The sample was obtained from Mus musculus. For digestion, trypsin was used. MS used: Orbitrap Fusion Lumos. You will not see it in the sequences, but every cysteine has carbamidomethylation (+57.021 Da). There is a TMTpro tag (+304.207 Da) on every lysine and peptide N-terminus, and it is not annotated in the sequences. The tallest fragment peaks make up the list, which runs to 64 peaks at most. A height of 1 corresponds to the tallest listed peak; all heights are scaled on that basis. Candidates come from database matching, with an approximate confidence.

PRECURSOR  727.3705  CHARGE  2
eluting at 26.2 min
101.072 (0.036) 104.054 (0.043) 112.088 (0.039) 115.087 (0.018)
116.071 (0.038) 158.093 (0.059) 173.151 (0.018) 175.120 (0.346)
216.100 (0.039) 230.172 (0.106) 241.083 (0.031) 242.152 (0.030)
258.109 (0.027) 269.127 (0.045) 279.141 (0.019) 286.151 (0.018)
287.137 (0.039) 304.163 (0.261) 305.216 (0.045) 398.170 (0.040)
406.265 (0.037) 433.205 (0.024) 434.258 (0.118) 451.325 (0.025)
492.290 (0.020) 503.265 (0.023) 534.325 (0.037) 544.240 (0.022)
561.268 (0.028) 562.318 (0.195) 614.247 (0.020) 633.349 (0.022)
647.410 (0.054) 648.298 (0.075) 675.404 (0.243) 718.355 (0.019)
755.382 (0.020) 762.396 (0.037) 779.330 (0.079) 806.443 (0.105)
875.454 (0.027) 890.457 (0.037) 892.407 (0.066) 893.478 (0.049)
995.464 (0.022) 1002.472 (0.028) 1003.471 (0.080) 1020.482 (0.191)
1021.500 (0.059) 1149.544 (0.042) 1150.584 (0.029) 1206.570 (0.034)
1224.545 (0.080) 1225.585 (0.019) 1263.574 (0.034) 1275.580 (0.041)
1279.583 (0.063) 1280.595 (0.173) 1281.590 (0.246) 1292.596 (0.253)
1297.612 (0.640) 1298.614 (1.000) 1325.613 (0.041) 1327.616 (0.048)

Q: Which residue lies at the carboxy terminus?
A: That is arginine (R).

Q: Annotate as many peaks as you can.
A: y1 = 175.120; y2 = 304.163; y3 = 433.205; y4 = 561.268; y5 = 648.298; y6 = 779.330; y8 = 1020.482; b1 = 434.258; b2 = 562.318; b3 = 675.404; b4 = 806.443; b5 = 893.478; b7 = 1150.584; y1-NH3 = 158.093; y2-H2O = 286.151; y2-NH3 = 287.137; y4-NH3 = 544.240; y8-H2O = 1002.472; b5-H2O = 875.454; a1 = 406.265; a2 = 534.325; a3 = 647.410; precursor-H2O++ = 718.355; Q immonium = 101.072; M immonium = 104.054; R-NH3 immonium = 112.088; cleaved tag = 305.216

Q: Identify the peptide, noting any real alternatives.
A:
1. EQLMSQEER	almost certain

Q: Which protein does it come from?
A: Guanine nucleotide-binding protein-like 1 (Gnl1, P36916), residues 142 to 150.